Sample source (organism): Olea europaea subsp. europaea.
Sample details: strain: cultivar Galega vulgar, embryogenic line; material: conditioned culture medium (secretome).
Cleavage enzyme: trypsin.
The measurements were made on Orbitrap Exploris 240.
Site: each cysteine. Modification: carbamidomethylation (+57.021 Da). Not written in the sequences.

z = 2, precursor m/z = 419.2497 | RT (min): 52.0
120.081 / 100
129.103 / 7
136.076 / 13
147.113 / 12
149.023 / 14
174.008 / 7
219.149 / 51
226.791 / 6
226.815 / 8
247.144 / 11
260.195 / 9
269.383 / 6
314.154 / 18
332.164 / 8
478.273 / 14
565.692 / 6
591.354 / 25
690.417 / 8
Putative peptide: FVISMIK, 0.99
Modified residues: none
Molecular formula: C40H68N8O9S
Calculated monoisotopic mass: 836.4830 Da
Precursor mass error: +2.2 ppm
Peak labels: imm F 120.081, y1-18 129.103, y1 147.113, a2 219.149, b2 247.144, y2 260.195, int ISM-18 314.154, int ISM 332.164, y4 478.273, y5 591.354, y6 690.417